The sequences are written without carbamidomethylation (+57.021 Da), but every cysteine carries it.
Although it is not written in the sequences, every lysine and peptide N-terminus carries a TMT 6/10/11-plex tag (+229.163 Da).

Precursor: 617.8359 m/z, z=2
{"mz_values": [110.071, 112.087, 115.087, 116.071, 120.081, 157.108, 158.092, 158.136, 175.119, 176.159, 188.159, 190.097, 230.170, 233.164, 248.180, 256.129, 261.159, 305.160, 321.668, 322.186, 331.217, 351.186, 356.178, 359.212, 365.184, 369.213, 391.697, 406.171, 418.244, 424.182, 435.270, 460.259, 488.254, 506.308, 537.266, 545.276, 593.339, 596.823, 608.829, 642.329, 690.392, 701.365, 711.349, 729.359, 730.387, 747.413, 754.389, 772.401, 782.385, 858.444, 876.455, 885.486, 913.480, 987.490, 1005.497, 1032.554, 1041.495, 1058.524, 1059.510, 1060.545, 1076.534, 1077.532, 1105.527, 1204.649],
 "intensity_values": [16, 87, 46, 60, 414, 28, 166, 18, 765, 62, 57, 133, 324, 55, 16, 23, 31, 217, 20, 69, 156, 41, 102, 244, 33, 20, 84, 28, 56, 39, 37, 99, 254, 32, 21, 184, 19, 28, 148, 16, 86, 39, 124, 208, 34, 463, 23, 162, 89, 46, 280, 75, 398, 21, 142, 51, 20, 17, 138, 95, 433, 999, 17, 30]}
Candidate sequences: {"EEGPSALFR": "almost certain, 99%"}
Chemical formula: C52[13C]4H88N13[15N]O17; Precursor mass error: +1.3 ppm; Intensity explained: 66%; Bond coverage: 8 of 8; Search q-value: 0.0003; Protein match: Mitochondrial carnitine/acylcarnitine carrier protein (NEMVEDRAFT_v1g242628, A7S3K4); Position in protein: 276-284; Species: Nematostella vectensis; Observed mass: 1233.657 Da; Order not fixed by the main ion series: none
Labelled peaks: 112.087 is imm R-NH3 | 120.081 is imm F | 157.108 is y1-H2O | 158.092 is y1-NH3 | 175.119 is y1 | 230.170 is whole tag | 233.164 is int(LF-CO) | 256.129 is int(PSA) | 261.159 is int(LF) | 305.160 is y2-NH3 | 322.186 is y2 | 331.217 is a1 | 359.212 is b1 | 369.213 is int(PSAL) | 418.244 is y3-NH3 | 435.270 is y3 | 460.259 is a2 | 488.254 is b2 | 506.308 is y4 | 545.276 is b3 | 593.339 is y5 | 608.829 is precursor-H2O 2+ | 642.329 is b4 | 690.392 is y6 | 701.365 is a5 | 711.349 is b5-H2O | 729.359 is b5 | 730.387 is y7-NH3 | 747.413 is y7 | 782.385 is b6-H2O | 858.444 is y8-H2O | 876.455 is y8 | 885.486 is a7 | 913.480 is b7 | 1032.554 is a8 | 1060.545 is b8

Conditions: Sample from Nematostella vectensis. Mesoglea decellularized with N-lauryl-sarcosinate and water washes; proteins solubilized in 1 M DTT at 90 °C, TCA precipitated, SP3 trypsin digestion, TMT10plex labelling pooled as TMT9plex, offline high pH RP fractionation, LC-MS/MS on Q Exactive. Sample conditions: material: decellularized mesoglea (extracellular matrix). Peptides were generated by digestion with trypsin. For these measurements the instrument was Q Exactive.